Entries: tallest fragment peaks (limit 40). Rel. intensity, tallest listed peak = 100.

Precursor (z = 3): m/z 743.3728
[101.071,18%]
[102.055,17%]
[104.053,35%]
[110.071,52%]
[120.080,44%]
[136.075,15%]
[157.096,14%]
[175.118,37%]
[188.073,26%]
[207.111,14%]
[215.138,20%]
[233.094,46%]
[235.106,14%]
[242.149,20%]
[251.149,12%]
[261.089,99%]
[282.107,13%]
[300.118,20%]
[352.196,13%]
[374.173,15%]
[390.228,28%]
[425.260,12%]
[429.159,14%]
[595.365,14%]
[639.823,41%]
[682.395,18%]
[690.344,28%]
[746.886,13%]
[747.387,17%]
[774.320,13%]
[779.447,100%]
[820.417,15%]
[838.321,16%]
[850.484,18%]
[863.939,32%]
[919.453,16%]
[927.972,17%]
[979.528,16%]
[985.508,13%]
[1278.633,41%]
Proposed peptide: MEIQSFITPSDEAPSGILHR 0.99
Modifications: none
Elemental formula: C97H154N26O32S
Precursor mass error: +1.0 ppm
Source protein: Rho GDP-dissociation inhibitor 3 (bma-rhi-1, A0A0H5SBH9)
Residues: 159-178
Explained peaks: y1 175.118 | y3 425.260 | y5 595.365 | y6 682.395 | y7 779.447 | y7^2 390.228 | y8 850.484 | y9 979.528 | y12 1278.633 | y12^2 639.823 | y13^2 690.344 | y14^2 746.886 | y15^2 820.417 | y16^2 863.939 | y17^2 927.972 | b2 261.089 | b3 374.173 | y17-NH3^2 919.453 | a2 233.094 | internal SF-CO 207.111 | internal IT 215.138 | internal SF 235.106 | internal IQ 242.149 | internal LH 251.149 | internal PSD-H2O 282.107 | internal PSD 300.118 | internal PSDE 429.159 | Q immonium 101.071 | E immonium 102.055 | M immonium 104.053 | H immonium 110.071 | F immonium 120.080 | y14^2+i 747.387

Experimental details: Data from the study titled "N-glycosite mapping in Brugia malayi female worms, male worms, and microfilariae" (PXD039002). Sample from Brugia malayi. Sample conditions: material: whole worms; time: adult male; treatment: PNGase F deglycosylation in 18O water; extract: total tryptic peptides (no enrichment). Proteolysis was carried out with trypsin. Tandem mass spectra were obtained on Q Exactive.